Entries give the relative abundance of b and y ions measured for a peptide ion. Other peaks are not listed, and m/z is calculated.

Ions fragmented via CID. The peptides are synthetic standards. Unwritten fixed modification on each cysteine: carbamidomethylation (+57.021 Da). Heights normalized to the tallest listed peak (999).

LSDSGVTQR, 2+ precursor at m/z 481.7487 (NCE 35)
762.3741 | 999 y7
404.2252 | 806 y3
560.3151 | 564 y5
647.3471 | 435 y6
201.1234 | 306 b2
849.4061 | 274 y8
559.2722 | 226 b6
403.1823 | 210 b4
503.2936 | 210 y4
316.1503 | 129 b3
460.2038 | 129 b5
303.1775 | 113 y2
425.2067 | 97 y8++
381.6907 | 81 y7++
175.1190 | 64 y1
660.3199 | 32 b7
788.3785 | 32 b8

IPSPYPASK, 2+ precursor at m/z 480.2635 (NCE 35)
423.7214 | 999 y8++
662.3508 | 240 y6
749.3828 | 230 y7
375.1951 | 130 y7++
211.1441 | 80 b2
402.2347 | 80 y4
846.4356 | 70 y8
331.6790 | 60 y6++
298.1761 | 40 b3
565.2980 | 30 y5
558.2922 | 10 b5
655.3450 | 10 b6
813.4141 | 10 b8

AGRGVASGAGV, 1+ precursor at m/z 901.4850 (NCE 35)
784.4060 | 999 b10
773.4265 | 539 y9
599.3260 | 509 b7
656.3475 | 410 b8
461.2354 | 350 y6
512.2939 | 340 b6
342.1884 | 270 b4
727.3846 | 260 b9
830.4479 | 240 y10
285.1670 | 180 b3
390.1983 | 180 y5
441.2568 | 80 b5

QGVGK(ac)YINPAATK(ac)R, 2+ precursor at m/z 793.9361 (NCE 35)
685.3992 | 999 y6
1075.5895 | 689 y9
912.5261 | 440 y8
799.4421 | 360 y7
446.2722 | 300 y3
342.1772 | 230 b4
517.3093 | 210 y4
902.4730 | 150 b8
1302.7164 | 150 y11
701.3961 | 80 y12++
588.3464 | 70 y5
1141.6000 | 70 b11
345.2245 | 60 y2
729.9068 | 60 y13++
512.2827 | 50 b5
651.8619 | 50 y11++
675.3461 | 50 b6
1070.5629 | 50 b10
285.1557 | 40 b3
623.3511 | 40 y10++
1242.6477 | 30 b12
1245.6949 | 30 y10
1412.7533 | 30 b13
500.2665 | 10 b9++
788.4301 | 10 b7
999.5258 | 10 b9

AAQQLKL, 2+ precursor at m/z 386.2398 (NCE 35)
640.3777 | 999 b6
320.6925 | 849 b6++
512.2827 | 749 b5
315.2027 | 380 y5++
132.1019 | 370 y1
629.3981 | 310 y5
260.1969 | 230 y2
501.3395 | 180 y4
143.0815 | 100 b2
373.2809 | 90 y3
271.1401 | 70 b3
399.1987 | 60 b4
350.7213 | 40 y6++
700.4352 | 30 y6